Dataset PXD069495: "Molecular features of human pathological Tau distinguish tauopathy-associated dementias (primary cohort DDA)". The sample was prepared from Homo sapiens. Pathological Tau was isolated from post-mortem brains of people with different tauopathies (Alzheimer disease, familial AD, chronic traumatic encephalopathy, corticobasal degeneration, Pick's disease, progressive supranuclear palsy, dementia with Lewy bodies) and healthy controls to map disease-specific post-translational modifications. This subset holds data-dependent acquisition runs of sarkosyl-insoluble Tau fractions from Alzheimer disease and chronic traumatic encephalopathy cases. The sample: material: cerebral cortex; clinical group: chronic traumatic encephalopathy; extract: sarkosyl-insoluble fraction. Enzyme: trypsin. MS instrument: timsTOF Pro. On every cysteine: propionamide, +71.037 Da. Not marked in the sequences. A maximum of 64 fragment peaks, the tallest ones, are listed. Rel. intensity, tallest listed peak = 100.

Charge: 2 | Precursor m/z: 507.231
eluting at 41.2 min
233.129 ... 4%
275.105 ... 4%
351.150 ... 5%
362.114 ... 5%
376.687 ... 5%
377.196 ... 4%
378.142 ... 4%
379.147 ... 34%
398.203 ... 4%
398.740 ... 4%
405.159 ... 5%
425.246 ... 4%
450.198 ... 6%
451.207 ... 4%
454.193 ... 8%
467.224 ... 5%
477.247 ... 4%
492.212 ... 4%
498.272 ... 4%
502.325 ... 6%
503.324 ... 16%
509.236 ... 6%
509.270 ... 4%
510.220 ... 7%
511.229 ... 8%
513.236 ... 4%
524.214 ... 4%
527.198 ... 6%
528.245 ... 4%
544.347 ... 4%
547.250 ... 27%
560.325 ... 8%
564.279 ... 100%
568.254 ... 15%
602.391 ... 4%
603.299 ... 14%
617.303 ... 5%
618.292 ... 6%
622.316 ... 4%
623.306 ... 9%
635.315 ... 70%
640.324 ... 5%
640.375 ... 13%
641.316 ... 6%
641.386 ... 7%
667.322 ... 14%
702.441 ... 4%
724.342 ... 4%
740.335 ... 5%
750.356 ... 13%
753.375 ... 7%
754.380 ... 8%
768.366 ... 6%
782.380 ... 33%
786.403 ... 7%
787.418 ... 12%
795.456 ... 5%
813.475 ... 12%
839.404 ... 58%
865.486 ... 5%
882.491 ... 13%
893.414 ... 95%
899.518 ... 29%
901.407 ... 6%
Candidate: CGFAPYER
Probability correct: 99%
Modified residues: only the fixed ones | Matched intensity: 43% | Protein: Large ribosomal subunit protein eL36 (RPL36, Q9Y3U8) | Position in protein: 48-55 | Neutral mass: 1012.447 Da | Specificity: one end was not made by the enzyme | Order not fixed by the main ion series: Y6-R8
Assignments: 351.150: a3 | 379.147: b3 | 450.198: y3-NH3 | 467.224: y3 | 547.250: y4-NH3 | 564.279: y4 | 617.303: y5-H2O | 618.292: y5-NH3 | 635.315: y5 | 782.380: y6 | 839.404: y7